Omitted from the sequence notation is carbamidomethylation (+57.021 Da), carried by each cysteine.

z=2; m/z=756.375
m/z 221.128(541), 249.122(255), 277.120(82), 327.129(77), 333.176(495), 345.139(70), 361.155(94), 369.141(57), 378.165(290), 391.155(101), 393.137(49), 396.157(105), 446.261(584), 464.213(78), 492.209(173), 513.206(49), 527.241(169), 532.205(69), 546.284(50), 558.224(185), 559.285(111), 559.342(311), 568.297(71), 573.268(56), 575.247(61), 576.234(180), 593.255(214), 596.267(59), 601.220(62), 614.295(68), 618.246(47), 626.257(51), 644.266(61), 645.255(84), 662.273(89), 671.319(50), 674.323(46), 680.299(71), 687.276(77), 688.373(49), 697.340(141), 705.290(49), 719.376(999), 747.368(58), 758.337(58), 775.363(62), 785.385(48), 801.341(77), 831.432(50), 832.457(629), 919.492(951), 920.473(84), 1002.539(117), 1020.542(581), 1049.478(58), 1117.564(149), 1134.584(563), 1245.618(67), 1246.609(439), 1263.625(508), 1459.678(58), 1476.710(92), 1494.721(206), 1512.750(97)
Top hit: TFENTSLCILGEK
Confidence: confident, 99%
Lower-ranked matches: none in contention
Mods: only the fixed ones; Elemental formula: C65H106N16O23S; Monoisotopic mass: 1510.7337 Da; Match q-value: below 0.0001; Neutral mass: 1510.735 Da
Explained peaks: 221.128 is a2, 249.122 is b2, 277.120 is internal FE, 327.129 is internal ENT-H2O, 333.176 is y3, 345.139 is internal ENT, 361.155 is internal SLC, 378.165 is b3, 446.261 is y4, 464.213 is a4, 492.209 is b4, 559.285 is y10-NH3++, 559.342 is y5, 575.247 is b5-H2O, 576.234 is b5-NH3, 593.255 is b5, 662.273 is b6-H2O, 680.299 is b6, 697.340 is y12-NH3++, 719.376 is y6, 747.368 is precursor-H2O++, 775.363 is b7-H2O, 832.457 is y7, 919.492 is y8, 1002.539 is y9-H2O, 1020.542 is y9, 1117.564 is y10-NH3, 1134.584 is y10, 1245.618 is y11-H2O, 1246.609 is y11-NH3, 1263.625 is y11

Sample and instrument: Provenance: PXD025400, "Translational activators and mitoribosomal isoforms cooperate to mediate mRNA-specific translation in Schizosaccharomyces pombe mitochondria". The sample derives from Schizosaccharomyces pombe 927. Experimental condition: material: mitochondria; extract: anti-cMyc immunoprecipitate. Proteins were proteolysed with trypsin. The mass spectrometer was timsTOF Pro.